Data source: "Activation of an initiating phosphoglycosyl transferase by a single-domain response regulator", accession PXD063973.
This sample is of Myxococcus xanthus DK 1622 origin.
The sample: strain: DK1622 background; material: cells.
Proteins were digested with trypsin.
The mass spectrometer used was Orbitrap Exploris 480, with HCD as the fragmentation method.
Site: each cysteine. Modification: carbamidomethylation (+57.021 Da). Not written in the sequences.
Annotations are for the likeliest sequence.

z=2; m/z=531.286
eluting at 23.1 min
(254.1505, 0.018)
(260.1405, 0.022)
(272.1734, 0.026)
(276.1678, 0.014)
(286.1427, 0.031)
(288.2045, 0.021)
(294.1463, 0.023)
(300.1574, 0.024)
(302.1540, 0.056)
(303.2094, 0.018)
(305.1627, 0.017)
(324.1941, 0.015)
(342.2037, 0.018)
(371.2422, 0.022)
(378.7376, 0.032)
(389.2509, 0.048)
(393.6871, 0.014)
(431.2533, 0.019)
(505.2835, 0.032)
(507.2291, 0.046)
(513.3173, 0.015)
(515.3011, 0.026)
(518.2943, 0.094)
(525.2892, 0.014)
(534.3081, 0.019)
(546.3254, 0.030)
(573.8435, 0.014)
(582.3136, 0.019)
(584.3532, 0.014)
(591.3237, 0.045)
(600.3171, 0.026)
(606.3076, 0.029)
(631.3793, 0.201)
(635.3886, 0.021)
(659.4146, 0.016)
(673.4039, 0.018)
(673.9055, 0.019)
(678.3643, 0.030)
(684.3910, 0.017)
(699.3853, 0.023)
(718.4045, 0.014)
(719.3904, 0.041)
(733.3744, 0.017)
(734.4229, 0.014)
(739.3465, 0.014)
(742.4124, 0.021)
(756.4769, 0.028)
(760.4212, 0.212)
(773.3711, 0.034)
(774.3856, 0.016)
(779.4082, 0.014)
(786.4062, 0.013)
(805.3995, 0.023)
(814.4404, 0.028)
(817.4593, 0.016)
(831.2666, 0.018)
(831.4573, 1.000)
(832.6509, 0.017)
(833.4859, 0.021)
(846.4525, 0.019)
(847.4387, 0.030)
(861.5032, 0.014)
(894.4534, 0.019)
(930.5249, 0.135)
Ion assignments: 288.20 is y2+ | 300.16 is VAE internal | 302.15 is b3+ | 371.24 is y3-H2O+ | 389.25 is y3+ | 518.29 is y4+ | 631.38 is y5+ | 742.41 is y6-H2O+ | 760.42 is y6+ | 814.44 is y7-NH3+ | 831.46 is y7+ | 930.52 is y8+
Sequences that fit:
1. MVAELETLR (confident)
Elemental formula: C45H80N12O15S; Intensity explained: 62%; Protein: Protein GrpE (grpE, Q1D4B8); Species: Myxococcus xanthus; Observed mass: 1060.557 Da
Likely also present: KWDAVVDTSGYVPR (3+), giving 272.17 is y2+ | 534.31 is y4+ | 591.32 is y5+ | 600.32 is b5+ | 699.39 is b6+ | 779.41 is y7+